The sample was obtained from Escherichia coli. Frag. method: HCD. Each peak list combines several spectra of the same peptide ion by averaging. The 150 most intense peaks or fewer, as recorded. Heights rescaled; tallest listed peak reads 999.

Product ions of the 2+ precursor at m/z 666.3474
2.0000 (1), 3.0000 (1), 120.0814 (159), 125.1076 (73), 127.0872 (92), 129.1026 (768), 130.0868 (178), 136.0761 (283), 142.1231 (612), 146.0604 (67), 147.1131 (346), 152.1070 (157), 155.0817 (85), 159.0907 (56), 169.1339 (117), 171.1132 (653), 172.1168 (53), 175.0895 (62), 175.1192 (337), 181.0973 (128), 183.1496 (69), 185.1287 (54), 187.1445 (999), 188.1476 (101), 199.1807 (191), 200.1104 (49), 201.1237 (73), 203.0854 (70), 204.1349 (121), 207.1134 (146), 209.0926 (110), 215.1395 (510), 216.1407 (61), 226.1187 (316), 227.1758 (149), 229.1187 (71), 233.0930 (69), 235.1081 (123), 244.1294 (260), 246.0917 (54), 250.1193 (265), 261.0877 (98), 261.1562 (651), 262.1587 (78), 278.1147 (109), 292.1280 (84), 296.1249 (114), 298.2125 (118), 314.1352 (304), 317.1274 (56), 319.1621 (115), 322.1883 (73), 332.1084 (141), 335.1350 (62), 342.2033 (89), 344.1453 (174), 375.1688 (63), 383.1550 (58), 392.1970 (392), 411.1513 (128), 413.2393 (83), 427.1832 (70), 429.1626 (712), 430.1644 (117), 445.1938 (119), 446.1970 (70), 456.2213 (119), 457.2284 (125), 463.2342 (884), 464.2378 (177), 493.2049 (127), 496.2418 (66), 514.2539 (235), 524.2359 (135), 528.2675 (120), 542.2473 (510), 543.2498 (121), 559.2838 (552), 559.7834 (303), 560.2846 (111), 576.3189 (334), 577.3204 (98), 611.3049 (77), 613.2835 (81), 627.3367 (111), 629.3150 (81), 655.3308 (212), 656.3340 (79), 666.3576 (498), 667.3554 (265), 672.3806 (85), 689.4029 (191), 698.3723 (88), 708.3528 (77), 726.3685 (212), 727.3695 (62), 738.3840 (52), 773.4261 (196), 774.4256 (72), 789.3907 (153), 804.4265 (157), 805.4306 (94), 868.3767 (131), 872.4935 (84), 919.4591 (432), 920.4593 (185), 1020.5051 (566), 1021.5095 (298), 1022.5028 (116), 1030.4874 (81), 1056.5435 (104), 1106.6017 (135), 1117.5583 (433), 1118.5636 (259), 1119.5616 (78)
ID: ITPTDDLIAMNK
Assignment confidence: confident
Modified residues: none
Share of listed intensity explained: 62%
Bond coverage: 10 of 11
Assigned peaks:
  147.1131 y1
  261.1562 y2
  392.1970 y3
  463.2342 y4
  576.3189 y5
  689.4029 y6
  804.4265 y7
  919.4591 y8
  1020.5051 y9
  1117.5583 y10
  559.2838 y10^2+
  215.1395 b2
  413.2393 b4
  528.2675 b5
  129.1026 y1-H2O
  130.0868 y1-NH3
  244.1294 y2-NH3
  375.1688 y3-NH3
  672.3806 y6-NH3
  187.1445 a2
  666.3576 prec^2+
  296.1249 internal PTD-H2O
  298.2125 internal LIA
  314.1352 internal PTD
  317.1274 internal AMN
  332.1084 internal TDD
  342.2033 internal DLI
  344.1453 internal DDL
  429.1626 internal PTDD
  445.1938 internal TDDL
  457.2284 internal DDLI
  542.2473 internal PTDDL
  655.3308 internal PTDDLI
  188.1476 a2 M+1
  216.1407 b2 M+1
  262.1587 y2 M+1
  430.1644 internal PTDD M+1
  446.1970 internal TDDL M+1
  464.2378 y4 M+1
  543.2498 internal PTDDL M+1
  559.7834 y10^2+ M+1
  560.2846 y10^2+ M+2
  577.3204 y5 M+1
  656.3340 internal PTDDLI M+1
  805.4306 y7 M+1
  920.4593 y8 M+1
  1021.5095 y9 M+1
  1022.5028 y9 M+2
  1118.5636 y10 M+1
  1119.5616 y10 M+2